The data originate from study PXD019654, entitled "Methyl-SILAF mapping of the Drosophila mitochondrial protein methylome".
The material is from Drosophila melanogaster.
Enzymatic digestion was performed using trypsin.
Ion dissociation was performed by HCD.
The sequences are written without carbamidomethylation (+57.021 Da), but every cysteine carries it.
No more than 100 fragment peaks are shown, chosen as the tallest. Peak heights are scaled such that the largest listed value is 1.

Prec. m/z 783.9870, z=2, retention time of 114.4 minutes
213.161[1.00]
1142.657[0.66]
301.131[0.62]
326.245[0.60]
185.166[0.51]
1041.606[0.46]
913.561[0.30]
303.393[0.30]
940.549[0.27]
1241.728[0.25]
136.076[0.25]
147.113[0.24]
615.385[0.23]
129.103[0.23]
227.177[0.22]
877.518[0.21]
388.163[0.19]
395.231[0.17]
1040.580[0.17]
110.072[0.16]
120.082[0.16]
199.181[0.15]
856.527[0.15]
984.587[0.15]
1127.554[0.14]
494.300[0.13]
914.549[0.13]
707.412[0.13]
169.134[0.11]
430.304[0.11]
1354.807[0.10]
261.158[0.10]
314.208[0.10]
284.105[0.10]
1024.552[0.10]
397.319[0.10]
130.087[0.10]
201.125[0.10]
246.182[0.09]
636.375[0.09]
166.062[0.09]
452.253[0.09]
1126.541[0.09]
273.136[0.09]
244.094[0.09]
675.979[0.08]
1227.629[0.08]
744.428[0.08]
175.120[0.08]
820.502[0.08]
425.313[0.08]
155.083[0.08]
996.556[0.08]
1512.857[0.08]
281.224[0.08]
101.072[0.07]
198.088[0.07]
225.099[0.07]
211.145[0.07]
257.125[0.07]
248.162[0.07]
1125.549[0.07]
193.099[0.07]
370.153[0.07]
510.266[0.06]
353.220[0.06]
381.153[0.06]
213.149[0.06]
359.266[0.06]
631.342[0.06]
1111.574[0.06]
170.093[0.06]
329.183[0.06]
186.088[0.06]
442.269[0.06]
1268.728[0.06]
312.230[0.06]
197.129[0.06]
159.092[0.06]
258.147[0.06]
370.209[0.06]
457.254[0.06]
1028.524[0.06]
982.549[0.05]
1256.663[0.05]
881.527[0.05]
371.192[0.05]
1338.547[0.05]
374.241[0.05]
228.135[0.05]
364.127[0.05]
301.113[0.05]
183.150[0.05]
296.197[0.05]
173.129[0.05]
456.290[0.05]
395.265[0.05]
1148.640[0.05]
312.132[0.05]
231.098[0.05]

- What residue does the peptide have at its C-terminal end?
  It is lysine (K).

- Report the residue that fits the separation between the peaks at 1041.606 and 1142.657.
  The gap equals 101.051 and corresponds to threonine (T), which has a residue mass of 101.048.

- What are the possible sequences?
  VILVTGAGAGIGQALVK
Posterior probability: 99%
Alternative assignments: none

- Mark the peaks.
  101.072,Q immonium
129.103,y1-H2O
130.087,y1-NH3
147.113,y1
185.166,a2
186.088,internal GAG
213.161,b2
228.135,internal GIG
246.182,y2
257.125,internal GQA
258.147,internal VTG
296.197,internal LVT-H2O
314.208,internal LVT
326.245,b3
329.183,internal VTGA
359.266,y3
370.209,internal IGQA
397.319,a4
425.313,b4
430.304,y4
615.385,y6
856.527,y9
984.587,y11
1041.606,y12
1142.657,y13
1241.728,y14
1354.807,y15
Another precursor seems to contribute: YHSPPEKPFSLQPVLEQINK, charge 3, m/z 784.42; its peaks: y2 261.158, b2 301.131, y3 374.241, b3 388.163, y5 631.342, y6 744.428, y8 940.549, y11 1268.728, y13 1512.857